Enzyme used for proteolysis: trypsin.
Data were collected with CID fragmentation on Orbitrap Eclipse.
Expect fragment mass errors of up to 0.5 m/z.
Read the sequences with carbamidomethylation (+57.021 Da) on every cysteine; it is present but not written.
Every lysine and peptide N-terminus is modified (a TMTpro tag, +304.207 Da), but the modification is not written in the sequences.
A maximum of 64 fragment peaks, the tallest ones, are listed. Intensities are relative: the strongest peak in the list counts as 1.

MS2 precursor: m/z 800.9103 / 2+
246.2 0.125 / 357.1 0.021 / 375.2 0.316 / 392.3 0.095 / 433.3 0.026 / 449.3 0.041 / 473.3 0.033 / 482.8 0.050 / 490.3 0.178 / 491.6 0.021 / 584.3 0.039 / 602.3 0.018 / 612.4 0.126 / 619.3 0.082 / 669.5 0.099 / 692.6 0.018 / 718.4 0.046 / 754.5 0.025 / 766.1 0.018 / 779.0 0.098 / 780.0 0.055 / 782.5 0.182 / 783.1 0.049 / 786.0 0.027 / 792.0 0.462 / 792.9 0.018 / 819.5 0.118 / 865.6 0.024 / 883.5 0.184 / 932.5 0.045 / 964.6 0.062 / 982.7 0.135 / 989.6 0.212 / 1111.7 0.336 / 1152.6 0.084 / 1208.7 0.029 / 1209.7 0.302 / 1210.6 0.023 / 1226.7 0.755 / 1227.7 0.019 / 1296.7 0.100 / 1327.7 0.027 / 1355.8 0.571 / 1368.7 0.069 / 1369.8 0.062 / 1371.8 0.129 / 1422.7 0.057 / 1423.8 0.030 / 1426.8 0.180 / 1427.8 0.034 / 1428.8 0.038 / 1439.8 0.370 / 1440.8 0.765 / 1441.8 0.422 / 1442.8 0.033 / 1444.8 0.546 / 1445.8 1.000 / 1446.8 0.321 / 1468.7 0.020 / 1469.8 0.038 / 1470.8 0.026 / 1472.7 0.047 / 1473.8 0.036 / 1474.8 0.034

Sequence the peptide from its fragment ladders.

The neutral mass of the precursor (m/z 800.9103, 2+) is 1599.806 Da.

From the C-terminus, the y series, with water plus one proton (19.018) as its origin:
y2 246.2: +227.2 = possibly A + R, or L/I + N, or Q + V (order not shown)
y3 375.2: +129.0 = E
y4 490.3: +115.1 = D
y5 619.3: +129.0 = E
y6 718.4: +99.1 = V
y7 819.5: +101.1 = T
y8 932.5: +113.0 = L/I
y9 989.6: +57.1 = G
y10 1152.6: +163.0 = Y
y11 1209.7: +57.1 = G
How far from the last y ion to MH+? 391.1 = S with the terminal +304.21

b fragments, read from the N-terminus, starting with one proton (1.007):
b1 392.3: +391.3 = S with the terminal +304.21
b2 449.3: +57.0 = G
b3 612.4: +163.1 = Y
b4 669.5: +57.1 = G
b5 782.5: +113.0 = L/I
b6 883.5: +101.0 = T
b7 982.7: +99.2 = V
b8 1111.7: +129.0 = E
b9 1226.7: +115.0 = D
b10 1355.8: +129.1 = E
b11 1426.8: +71.0 = A
Last b -> MH+ - H2O (whole peptide): 156.0 = R

The peptide in the match is SGYGLTVEDEAR, at 1599.807 Da by calculation. The mass differences alone cannot distinguish L from I.

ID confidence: 99%
Peak identities:
mz,ion
246.2,y2
375.2,y3
392.3,b1
449.3,b2
473.3,y4-NH3
490.3,y4
584.3,a3
602.3,y5-NH3
612.4,b3
619.3,y5
669.5,b4
718.4,y6
754.5,a5
782.5,b5
792.0,precursor-H2O 2+
819.5,y7
865.6,b6-H2O
883.5,b6
932.5,y8
964.6,b7-H2O
982.7,b7
989.6,y9
1111.7,b8
1152.6,y10
1208.7,b9-H2O
1209.7,y11
1210.6,y11 13C
1226.7,b9
1227.7,b9 13C
1327.7,a10
1355.8,b10
1426.8,b11
1427.8,b11 13C